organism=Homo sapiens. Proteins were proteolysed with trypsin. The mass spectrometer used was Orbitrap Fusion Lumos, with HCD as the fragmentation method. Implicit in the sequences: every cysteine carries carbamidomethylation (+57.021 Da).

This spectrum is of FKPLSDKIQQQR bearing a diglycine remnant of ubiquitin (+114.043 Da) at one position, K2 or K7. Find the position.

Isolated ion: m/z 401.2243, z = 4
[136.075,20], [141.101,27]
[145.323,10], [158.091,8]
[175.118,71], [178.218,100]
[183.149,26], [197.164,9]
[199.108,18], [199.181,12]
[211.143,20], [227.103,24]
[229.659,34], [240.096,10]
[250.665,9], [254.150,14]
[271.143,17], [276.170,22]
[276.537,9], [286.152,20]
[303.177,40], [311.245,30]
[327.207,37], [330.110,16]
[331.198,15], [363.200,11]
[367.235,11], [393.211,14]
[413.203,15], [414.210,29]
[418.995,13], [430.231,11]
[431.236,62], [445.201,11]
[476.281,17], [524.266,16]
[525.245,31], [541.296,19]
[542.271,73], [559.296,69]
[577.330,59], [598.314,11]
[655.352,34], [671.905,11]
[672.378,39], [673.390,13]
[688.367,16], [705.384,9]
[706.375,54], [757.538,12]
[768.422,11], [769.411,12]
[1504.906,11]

Compatible with b2 at 276.170 and b6 at 688.367: K7. Not compatible: K2. Result: site K7, FKPLSDK[GG]IQQQR.

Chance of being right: 0.98
Identified fragments: 158.091 = y1-NH3, 175.118 = y1, 183.149 = int. PL-CO, 211.143 = int. PL, 276.170 = b2, 286.152 = y2-NH3, 303.177 = y2, 413.203 = int. PLSD, 414.210 = y3-NH3, 431.236 = y3, 445.201 = int. SDK[GG], 542.271 = y4-NH3, 559.296 = y4, 655.352 = y5-NH3, 672.378 = y5, 688.367 = b6, 705.384 = b11-H2O(2+), 768.422 = int. PLSDK[GG]I